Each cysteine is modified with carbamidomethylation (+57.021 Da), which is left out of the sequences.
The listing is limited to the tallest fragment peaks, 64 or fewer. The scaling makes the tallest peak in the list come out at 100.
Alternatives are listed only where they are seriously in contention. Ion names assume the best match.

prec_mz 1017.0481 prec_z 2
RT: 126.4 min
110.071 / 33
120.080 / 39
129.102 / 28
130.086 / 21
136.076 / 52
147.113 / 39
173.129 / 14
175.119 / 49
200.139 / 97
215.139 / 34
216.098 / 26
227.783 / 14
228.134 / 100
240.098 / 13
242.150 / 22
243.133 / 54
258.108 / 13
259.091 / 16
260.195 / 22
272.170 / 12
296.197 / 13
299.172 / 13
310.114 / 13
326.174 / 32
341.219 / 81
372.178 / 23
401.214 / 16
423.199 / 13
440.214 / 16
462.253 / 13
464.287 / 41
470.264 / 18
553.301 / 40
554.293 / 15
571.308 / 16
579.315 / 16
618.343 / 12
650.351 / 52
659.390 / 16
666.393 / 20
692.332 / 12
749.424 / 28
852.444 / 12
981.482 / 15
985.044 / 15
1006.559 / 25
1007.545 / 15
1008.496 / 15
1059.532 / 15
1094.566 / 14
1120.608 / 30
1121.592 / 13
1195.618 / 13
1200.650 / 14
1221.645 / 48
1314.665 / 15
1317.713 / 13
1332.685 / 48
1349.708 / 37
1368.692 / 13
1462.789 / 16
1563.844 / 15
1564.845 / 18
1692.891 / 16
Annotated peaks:
y1 +K 147.113
y2 +L 260.195
y4 +GF 464.287
y5 +N[Deamidated] 579.315
y6 +A 650.351
y7 +V 749.424
y10 +GSL 1006.559
y11 +N 1120.608
y12 +T 1221.645
y13 +Q 1349.708
y14 +I 1462.789
y15 +T 1563.844
y16 +E 1692.891
b2 +NL 228.134
b3 +I 341.219
b4 +E 470.264
b5 +T 571.308
y1-H2O 129.102
y1-NH3 130.086
y13-NH3 1332.685
b5-H2O 553.301
b6-H2O 666.393
a2 200.139
int TI 215.139
int TN 216.098
int IQ 242.150
int IE 243.133
imm F 120.080
y15 13C 1564.845
Putative IDs:
1. NLIETIQTNGSLVAN[Deamidated]GFLK (0.99)
PTMs: deamidation on N15; Chemical formula: C90H149N23O30; Precursor error: -1.2 ppm; Matched intensity: 63%; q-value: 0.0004; From protein: Trifunctional purine biosynthetic protein adenosine-3 (Gart, Q64737); Species: Mus musculus; Measured neutral mass: 2032.082 Da; Order not shown by the fragments: N1-L2, G10-L12, G16-F17

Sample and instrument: The biological source of the sample is Mus musculus. Digestion was done with trypsin. Fragmentation by HCD; spectra measured on Orbitrap Exploris 480.